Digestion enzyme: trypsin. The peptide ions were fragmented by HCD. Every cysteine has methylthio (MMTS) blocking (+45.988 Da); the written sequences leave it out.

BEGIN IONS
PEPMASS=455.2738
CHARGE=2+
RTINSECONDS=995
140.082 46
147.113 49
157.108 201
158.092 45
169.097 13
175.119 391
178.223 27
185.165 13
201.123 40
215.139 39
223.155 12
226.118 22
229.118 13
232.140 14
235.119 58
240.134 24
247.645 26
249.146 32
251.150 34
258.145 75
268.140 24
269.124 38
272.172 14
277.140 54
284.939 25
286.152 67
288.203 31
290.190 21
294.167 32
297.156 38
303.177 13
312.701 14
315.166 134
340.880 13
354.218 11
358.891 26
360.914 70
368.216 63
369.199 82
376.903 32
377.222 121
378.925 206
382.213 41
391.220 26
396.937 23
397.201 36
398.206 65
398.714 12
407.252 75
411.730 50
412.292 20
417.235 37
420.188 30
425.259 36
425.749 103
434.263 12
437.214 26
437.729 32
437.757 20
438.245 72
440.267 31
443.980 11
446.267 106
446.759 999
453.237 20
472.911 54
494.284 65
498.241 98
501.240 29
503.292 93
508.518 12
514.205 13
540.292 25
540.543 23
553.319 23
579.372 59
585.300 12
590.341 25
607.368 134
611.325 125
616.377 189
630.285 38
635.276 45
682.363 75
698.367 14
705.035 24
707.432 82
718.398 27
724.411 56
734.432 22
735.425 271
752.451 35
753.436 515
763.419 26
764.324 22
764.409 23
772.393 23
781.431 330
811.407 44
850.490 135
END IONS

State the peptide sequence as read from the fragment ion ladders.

Neutral mass 908.533 Da (precursor m/z 455.2738, 2+).

We read the y series from the C-terminus, starting from water plus a proton (19.018):
y1 175.119: +156.101 = R
y2 303.177: +128.058 = Q
y4 503.292: +200.115 = possibly L/I + S, or T + V (order not shown)
y5 616.377: +113.085 = L/I
y6 753.436: +137.059 = H
Delta (MH+ - last y): 156.10 = R

b series (read from the N-terminus; start 1.007, a proton):
b2 294.167: +293.160 = possibly H + R (order not shown)
b3 407.252: +113.085 = L/I
b4 494.284: +87.032 = S
b5 607.368: +113.084 = L/I
b6 735.425: +128.057 = Q
Remainder from the last b ion to MH+ minus water: 156.10 = R

The peptide assignment is RHISIQR, for which the calculated mass is 908.530 Da. Telling L from I takes more than these masses.

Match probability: 0.99
Labelled peaks: 446.759 = p-NH3^2 | 753.436 = y(6) | 175.119 = y(1) | 735.425 = b(6) | 157.108 = y(1)-H2O | 616.377 = y(5) | 607.368 = b(5) | 377.222 = y(6)^2 | 446.267 = p-H2O^2 | 503.292 = y(4) | 707.432 = a(6) | 407.252 = b(3) | 286.152 = y(2)-NH3 | 494.284 = b(4) | 368.216 = b(6)^2 | 579.372 = a(5) | 277.140 = b(2)-NH3 | 158.092 = y(1)-NH3 | 201.123 = int. IS | 251.150 = int. HI | 294.167 = b(2) | 718.398 = b(6)-NH3 | 247.645 = b(4)^2 | 590.341 = b(5)-NH3 | 303.177 = y(2) | 223.155 = int. HI-CO
Further peaks fit a co-eluting peptide: KGLLEHGR (2+, m/z 455.27): 232.140 = y(2) | 369.199 = y(3) | 412.292 = b(4) | 498.241 = y(4) | 611.325 = y(5) | 724.411 = y(6) | 781.431 = y(7)